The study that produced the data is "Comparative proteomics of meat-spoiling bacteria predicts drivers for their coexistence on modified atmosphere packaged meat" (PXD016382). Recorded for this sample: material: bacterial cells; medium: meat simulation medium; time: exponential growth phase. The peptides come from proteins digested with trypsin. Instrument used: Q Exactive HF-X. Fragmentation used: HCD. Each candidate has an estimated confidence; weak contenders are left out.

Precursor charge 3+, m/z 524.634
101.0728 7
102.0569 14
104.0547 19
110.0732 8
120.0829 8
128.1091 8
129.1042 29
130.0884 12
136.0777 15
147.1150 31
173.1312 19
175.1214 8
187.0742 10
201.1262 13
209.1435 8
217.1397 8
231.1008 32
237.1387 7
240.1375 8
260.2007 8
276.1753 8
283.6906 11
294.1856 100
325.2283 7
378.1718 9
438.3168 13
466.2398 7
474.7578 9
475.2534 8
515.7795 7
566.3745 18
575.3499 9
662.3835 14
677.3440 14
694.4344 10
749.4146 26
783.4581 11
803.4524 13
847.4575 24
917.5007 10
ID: KPVIQAGESSTDVIK
Confidence: near certain
Lower-ranked matches: none found
Theoretical neutral mass: 1570.8566 Da
Explained intensity: 35%
Backbone bonds with an ion: 9 of 14
Protein: Penicillin-binding protein (BTBSAS_30099, A0A1D2KPS3)
Location: 557-571
Organism: Brochothrix thermosphacta
Residues whose order the peaks leave open: K1-V3, A6-G7, T11-V13
Interpreted peaks: 147.1150 = y1, 260.2007 = y2, 575.3499 = y5, 662.3835 = y6, 749.4146 = y7, 325.2283 = b3, 438.3168 = b4, 566.3745 = b5, 283.6906 = b5++, 694.4344 = b7, 129.1042 = y1-H2O, 130.0884 = y1-NH3, 101.0728 = immonium Q, 102.0569 = immonium E